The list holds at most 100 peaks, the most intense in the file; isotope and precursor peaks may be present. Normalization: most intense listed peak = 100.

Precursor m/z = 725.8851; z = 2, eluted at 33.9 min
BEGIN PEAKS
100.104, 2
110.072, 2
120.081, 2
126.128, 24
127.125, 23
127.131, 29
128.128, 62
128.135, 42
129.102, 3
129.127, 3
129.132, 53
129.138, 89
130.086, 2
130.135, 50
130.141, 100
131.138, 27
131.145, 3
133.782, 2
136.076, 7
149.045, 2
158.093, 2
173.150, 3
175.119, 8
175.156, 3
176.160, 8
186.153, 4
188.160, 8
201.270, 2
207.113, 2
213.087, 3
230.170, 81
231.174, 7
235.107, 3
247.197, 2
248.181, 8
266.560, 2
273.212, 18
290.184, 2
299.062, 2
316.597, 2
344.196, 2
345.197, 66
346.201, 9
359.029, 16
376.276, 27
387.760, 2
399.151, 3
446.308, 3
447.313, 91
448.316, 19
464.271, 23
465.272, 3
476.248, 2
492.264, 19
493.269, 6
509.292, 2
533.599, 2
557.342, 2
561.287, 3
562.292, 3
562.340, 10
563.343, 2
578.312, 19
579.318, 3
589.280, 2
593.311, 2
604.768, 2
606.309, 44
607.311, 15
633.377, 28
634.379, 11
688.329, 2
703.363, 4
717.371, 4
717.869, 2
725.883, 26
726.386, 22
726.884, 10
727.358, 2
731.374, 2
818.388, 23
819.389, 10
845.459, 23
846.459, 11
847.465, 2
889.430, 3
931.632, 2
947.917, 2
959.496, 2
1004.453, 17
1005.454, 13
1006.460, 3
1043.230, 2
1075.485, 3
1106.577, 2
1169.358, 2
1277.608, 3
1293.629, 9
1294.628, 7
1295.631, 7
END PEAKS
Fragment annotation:
376.276 y1+ +K(tmt)
447.313 y2+ +A
562.340 y3+ +D
633.377 y4+ +A
845.459 y6+ +PD
959.496 y7+ +N
1106.577 y8+ +F
345.197 b1+ +(tmt)-D
492.264 b2+ +F
606.309 b3+ +N
703.363 b4+ +P
818.388 b5+ +D
889.430 b6+ +A
1004.453 b7+ +D
1075.485 b8+ +A
731.374 y5-NH3+
589.280 b3-NH3+
464.271 a2+
578.312 a3+
717.371 precursor-NH3++
725.883 precursor++
213.087 internal-PD
399.151 internal-PDAD
120.081 immonium F
230.170 intact tag
126.128 reporter ion
127.125 reporter ion
127.131 reporter ion
128.128 reporter ion
128.135 reporter ion
129.127 reporter ion
129.132 reporter ion
129.138 reporter ion
130.135 reporter ion
130.141 reporter ion
131.138 reporter ion
131.145 reporter ion
231.174 intact tag M+1
346.201 b1+ M+1
448.316 y2+ M+1
465.272 a2+ M+1
493.269 b2+ M+1
563.343 y3+ M+1
579.318 a3+ M+1
607.311 b3+ M+1
634.379 y4+ M+1
717.869 precursor-NH3++ M+1
726.386 precursor++ M+1
726.884 precursor++ M+2
819.389 b5+ M+1
846.459 y6+ M+1
847.465 y6+ M+2
1005.454 b7+ M+1
1006.460 b7+ M+2
Assignment: (tmt)-DFNPDADAK(tmt)
Conf.: 99%
Molecular formula: C58[13C]8H101N13[15N]2O21
Mass error: +3.5 ppm
Explained intensity: 87%
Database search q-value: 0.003
Precursor neutral mass: 1449.756 Da
Specificity: one end was not made by the enzyme

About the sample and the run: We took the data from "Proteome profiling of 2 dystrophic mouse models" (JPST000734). The sample was prepared from Mus musculus. Sample conditions: strain: C57BL/6 background; material: tibialis anterior muscle; health: mixed: healthy and Duchenne muscular dystrophy models; multiplexed genotypes: wild type, mdx, mdx52 (3 mice each); fraction: IEF fraction 09. The digest was prepared with trypsin. MS/MS on Q Exactive, fragmentation by HCD.